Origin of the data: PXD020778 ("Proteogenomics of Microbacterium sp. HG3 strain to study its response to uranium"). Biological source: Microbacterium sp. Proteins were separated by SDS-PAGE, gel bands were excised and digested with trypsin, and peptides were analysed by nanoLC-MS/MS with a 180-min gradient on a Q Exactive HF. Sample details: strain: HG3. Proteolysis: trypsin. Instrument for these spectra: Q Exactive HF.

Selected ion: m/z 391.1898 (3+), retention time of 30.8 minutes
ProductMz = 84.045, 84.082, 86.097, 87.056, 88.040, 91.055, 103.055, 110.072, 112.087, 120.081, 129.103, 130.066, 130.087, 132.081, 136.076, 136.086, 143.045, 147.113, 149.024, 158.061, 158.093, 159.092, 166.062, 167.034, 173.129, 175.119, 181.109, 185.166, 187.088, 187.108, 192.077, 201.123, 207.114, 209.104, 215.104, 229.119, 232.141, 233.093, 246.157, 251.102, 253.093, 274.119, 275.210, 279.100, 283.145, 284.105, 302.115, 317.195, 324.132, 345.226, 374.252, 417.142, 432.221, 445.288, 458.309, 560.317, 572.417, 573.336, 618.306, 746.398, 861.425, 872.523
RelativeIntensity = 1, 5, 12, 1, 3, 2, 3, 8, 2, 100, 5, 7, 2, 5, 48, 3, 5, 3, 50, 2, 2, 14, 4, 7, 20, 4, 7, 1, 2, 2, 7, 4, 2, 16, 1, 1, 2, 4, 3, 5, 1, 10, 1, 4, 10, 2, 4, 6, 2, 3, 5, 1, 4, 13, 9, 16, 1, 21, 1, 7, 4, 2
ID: FYDWDAARK
Certainty: 0.99
Competing matches: -
Calculated mass: 1170.5458 Da; Precursor mass error: +1.5 ppm; Explained intensity: 52%; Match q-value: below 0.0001; Measured neutral mass: 1170.548 Da
Labelled peaks: 84.082 (imm(K-NH3)), 88.040 (imm(D)), 112.087 (imm(R-NH3)), 120.081 (imm(F)), 129.103 (y1-H2O), 130.087 (y1-NH3), 136.076 (imm(Y)), 147.113 (y1), 159.092 (imm(W)), 251.102 (internal-YD-CO), 274.119 (internal-DW-CO), 279.100 (internal-YD), 283.145 (a2), 302.115 (internal-DW), 374.252 (y3), 417.142 (internal-DWD), 445.288 (y4), 560.317 (y5), 746.398 (y6), 861.425 (y7)